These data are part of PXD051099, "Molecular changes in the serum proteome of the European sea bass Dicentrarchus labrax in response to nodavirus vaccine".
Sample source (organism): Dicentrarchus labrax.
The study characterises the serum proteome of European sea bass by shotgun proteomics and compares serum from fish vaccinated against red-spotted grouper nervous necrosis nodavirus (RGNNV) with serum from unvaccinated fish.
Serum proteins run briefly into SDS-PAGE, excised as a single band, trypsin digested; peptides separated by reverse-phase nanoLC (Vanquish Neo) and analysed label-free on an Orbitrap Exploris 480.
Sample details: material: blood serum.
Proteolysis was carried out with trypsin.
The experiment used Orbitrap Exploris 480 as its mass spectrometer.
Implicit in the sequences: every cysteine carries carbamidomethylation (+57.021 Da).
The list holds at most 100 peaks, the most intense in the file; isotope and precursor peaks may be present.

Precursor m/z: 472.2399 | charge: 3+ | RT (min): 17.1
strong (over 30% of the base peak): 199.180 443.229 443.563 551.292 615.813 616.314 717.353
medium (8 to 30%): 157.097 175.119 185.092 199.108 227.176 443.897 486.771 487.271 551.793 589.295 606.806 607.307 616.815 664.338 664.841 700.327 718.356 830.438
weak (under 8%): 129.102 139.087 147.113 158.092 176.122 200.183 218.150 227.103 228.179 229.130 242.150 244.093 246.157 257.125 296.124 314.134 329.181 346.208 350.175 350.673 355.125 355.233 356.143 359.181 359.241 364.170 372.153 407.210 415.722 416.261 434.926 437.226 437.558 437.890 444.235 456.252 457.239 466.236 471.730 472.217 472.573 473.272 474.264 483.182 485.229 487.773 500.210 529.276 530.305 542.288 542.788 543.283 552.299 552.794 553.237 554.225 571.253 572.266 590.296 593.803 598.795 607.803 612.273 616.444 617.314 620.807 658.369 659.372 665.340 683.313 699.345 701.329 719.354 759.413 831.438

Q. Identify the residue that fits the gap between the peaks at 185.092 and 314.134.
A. Observed difference: 129.042. Matching residue: glutamate (E). Residue mass: 129.043.

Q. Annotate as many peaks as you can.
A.
m/z 157.097: a2
m/z 158.092: y1-17
m/z 175.119: y1
m/z 176.122: y1 iso1
m/z 185.092: b2
m/z 199.108: internal PE-28
m/z 227.103: internal PE
m/z 229.130: y2-17
m/z 242.150: internal GIA
m/z 246.157: y2
m/z 296.124: b3-18
m/z 314.134: b3
m/z 356.143: internal PEE
m/z 359.241: y3
m/z 416.261: y4
m/z 443.229: y13(3+)
m/z 443.563: y13(3+) iso1
m/z 443.897: y13(3+) iso2
m/z 444.235: y13(3+) iso3
m/z 466.236: precursor-18(3+)
m/z 472.217: internal EEGR
m/z 486.771: y10(2+)
m/z 487.271: y10(2+) iso1
m/z 487.773: y10(2+) iso2
m/z 530.305: y5
m/z 542.288: y11-18(2+)
m/z 542.788: y11-18(2+) iso1
m/z 551.292: y11(2+)
m/z 551.793: y11(2+) iso1
m/z 552.299: y11(2+) iso2
m/z 606.806: y12-18(2+)
m/z 607.307: y12-18(2+) iso1
m/z 607.803: y12-18(2+) iso2
m/z 615.813: y12(2+)
m/z 616.314: y12(2+) iso1
m/z 616.815: y12(2+) iso2
m/z 617.314: y12(2+) iso3
m/z 620.807: b13(2+)
m/z 658.369: y7
m/z 659.372: y7 iso1
m/z 664.338: y13(2+)
m/z 664.841: y13(2+) iso1
m/z 665.340: y13(2+) iso2
m/z 759.413: y8

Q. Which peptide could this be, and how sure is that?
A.
1. SPEEGRTGANGIAR (very strong, 99%)
Looks chimeric with: ILQDQQAK/2 at m/z 472.26, with y1 147.113, y2 218.150, b2 227.176, y3 346.208, b3 355.233, y4 474.264, y5 589.295, y6 717.353, y7 830.438